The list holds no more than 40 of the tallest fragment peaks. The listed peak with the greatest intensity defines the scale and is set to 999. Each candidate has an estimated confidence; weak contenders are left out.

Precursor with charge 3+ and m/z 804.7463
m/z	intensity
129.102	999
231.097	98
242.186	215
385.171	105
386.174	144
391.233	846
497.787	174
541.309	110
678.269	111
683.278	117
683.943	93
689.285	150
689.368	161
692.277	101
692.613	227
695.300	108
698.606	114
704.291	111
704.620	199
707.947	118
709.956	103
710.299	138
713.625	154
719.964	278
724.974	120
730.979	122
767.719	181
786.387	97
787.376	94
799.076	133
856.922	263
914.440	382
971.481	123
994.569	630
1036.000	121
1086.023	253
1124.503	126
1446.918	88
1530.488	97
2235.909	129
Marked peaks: 541.31 -> y5 | 994.57 -> y9 | 497.79 -> y9^2+ | 856.92 -> y16^2+ | 914.44 -> y17^2+ | 1086.02 -> y20^2+ | 242.19 -> b2 | 129.10 -> y1-H2O | 799.08 -> precursor-NH3^3+
Candidate peptides:
#1 IKTELN(deam)SSAESEQPLDKTGHVK: tentative, 60%
Observed mass: 2411.217 Da

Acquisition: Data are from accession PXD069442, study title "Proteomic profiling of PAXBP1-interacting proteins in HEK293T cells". This one is from Homo sapiens. Conditions of this sample: strain: HEK293T; material: cells; extract: in-gel tryptic digest of gel slices. Digestion of the proteins employed trypsin. The peptide ions were fragmented by HCD; the mass spectrometer was Orbitrap Fusion.